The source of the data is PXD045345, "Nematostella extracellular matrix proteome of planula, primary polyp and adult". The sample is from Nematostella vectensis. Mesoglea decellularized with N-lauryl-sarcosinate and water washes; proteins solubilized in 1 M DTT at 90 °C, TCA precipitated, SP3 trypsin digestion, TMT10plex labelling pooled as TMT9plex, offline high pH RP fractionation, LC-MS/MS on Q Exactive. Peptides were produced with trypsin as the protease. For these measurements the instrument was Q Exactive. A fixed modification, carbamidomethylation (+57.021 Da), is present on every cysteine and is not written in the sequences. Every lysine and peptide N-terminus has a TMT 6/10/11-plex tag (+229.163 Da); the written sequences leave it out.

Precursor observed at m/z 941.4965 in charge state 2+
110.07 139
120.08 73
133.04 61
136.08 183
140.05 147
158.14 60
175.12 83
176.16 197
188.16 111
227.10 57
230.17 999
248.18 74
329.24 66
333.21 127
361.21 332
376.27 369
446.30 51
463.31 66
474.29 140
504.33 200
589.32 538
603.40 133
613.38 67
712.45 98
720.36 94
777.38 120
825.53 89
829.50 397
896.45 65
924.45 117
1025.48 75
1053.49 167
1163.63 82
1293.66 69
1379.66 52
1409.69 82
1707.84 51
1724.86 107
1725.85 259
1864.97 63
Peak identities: imm(F) at 120.08 | internal EP at 227.10 | whole tag at 230.17 | a1 at 333.21 | b1 at 361.21 | y1 at 376.27 | a2 at 446.30 | b2 at 474.29 | y2 at 504.33 | b3 at 589.32 | y3 at 603.40 | b4 at 720.36 | b5 at 777.38 | y5 at 829.50 | a6 at 896.45 | b6 at 924.45 | b7 at 1053.49 | y9 at 1293.66
Likeliest peptide: MIDMGFEPEVQK, secure
Molecular formula: C78[13C]8H138N16[15N]2O24S2
Monoisotopic mass: 1880.9782 Da
Precursor error: +0.1 ppm
Bond coverage: 10 of 11
Protein: Probable ATP-dependent RNA helicase DDX23 (NEMVEDRAFT_v1g228991, A7RYA5)
Protein positions: 513-524
Protein's organism: Nematostella vectensis
Neutral mass: 1880.978 Da
Residues whose order the peaks leave open: P8-E9